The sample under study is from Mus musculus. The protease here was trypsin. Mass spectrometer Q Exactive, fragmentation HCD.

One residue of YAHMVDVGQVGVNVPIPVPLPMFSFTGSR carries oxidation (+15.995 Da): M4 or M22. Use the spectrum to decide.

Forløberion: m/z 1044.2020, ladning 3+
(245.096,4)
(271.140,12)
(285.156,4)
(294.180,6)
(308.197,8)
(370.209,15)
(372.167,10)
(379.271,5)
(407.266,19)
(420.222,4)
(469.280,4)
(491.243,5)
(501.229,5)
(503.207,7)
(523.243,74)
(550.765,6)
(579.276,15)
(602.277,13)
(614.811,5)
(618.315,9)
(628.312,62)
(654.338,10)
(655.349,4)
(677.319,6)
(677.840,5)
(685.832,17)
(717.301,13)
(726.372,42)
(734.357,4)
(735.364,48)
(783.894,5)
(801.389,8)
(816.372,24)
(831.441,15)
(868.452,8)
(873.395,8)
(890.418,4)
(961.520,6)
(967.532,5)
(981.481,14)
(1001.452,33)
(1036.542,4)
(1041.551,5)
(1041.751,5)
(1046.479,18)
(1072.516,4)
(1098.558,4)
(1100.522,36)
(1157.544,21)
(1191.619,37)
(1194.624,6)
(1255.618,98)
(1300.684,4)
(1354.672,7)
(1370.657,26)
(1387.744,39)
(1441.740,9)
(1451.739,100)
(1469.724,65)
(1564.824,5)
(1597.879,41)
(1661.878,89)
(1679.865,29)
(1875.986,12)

It is M22, and not M4, that fits y11+ at 1255.618, y13+ at 1451.739 and y15+ at 1661.878. The site is M22, and the peptide is written YAHMVDVGQVGVNVPIPVPLPM[Oxidation]FSFTGSR.

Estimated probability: 99%
Fragment annotation:
420.222	y4+
801.389	y7+
523.243	y9++
1255.618	y11+
628.312	y11++
677.840	y12++
1451.739	y13+
726.372	y13++
1564.824	y14+
1661.878	y15+
831.441	y15++
372.167	b3+
503.207	b4+
602.277	b5+
717.301	b6+
816.372	b7+
873.395	b8+
1001.452	b9+
501.229	b9++
1100.522	b10+
550.765	b10++
1157.544	b11+
579.276	b11++
1370.657	b13+
685.832	b13++
1469.724	b14+
735.364	b14++
783.894	b15++
1679.865	b16+
1875.986	b18+
981.481	y9-CH4SO+
491.243	y9-CH4SO++
1191.619	y11-CH4SO+
1387.744	y13-CH4SO+
1597.879	y15-CH4SO+
677.319	b13-NH3++
245.096	internal-PM[Oxidation]
271.140	internal-GVN
285.156	internal-VGQ
294.180	internal-PVP
308.197	internal-PIP
370.209	internal-VGVN
407.266	internal-VPIP